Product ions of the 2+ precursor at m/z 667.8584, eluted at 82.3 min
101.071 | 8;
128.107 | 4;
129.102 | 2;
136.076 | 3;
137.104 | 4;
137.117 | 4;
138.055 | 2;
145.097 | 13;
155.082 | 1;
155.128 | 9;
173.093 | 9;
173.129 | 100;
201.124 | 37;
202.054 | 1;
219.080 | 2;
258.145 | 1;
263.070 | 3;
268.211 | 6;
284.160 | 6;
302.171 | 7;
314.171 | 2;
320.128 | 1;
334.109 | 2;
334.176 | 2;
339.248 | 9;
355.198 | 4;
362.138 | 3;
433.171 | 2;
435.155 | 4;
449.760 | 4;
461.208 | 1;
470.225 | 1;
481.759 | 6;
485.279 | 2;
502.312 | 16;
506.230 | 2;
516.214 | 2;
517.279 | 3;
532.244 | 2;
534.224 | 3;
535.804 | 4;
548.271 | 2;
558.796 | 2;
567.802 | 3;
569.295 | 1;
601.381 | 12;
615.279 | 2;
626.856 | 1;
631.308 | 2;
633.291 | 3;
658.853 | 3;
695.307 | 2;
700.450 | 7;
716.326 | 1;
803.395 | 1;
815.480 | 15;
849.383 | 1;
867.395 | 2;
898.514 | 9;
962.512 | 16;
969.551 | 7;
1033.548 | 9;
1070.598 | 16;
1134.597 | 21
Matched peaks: 136.076: immonium Y; 137.117: y1-H2O; 145.097: int TA-CO; 155.082: int TA-H2O; 155.128: y1; 173.093: int TA; 173.129: a2; 201.124: b2; 219.080: int AM(ox); 263.070: int M(ox)D; 268.211: y2; 284.160: b3-H2O; 302.171: b3; 314.171: int DVV; 320.128: int TAM(ox); 334.109: int AM(ox)D; 334.176: int VYA; 339.248: y3; 355.198: b4-H2O; 362.138: int M(ox)DV; 435.155: int TAM(ox)D; 449.760: y8-CH4SO^2; 461.208: int M(ox)DVV; 481.759: y8^2; 485.279: y9-CH4SO^2; 502.312: y4; 517.279: y9^2; 535.804: y10-CH4SO^2; 558.796: y10-H2O^2; 567.802: y10^2; 601.381: y5; 658.853: parent-H2O^2; 700.450: y6; 716.326: b7-H2O; 815.480: y7; 898.514: y8-CH4SO; 962.512: y8; 969.551: y9-CH4SO; 1033.548: y9; 1070.598: y10-CH4SO; 1134.597: y10
Candidates: {"TVTAM(ox)DVVYALK(+8)": 0.99}
Molecular formula: C53[13C]6H99N11[15N]2O19S | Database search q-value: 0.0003 | Precursor neutral mass: 1333.702 Da

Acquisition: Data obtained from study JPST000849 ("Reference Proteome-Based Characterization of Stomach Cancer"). The specimen is from Homo sapiens. Recorded for this sample: strain: SNU-1; material: cells; health: stomach cancer; fraction: fraction 7. Proteolysis was carried out with trypsin. How were the spectra acquired? On Q Exactive, using HCD.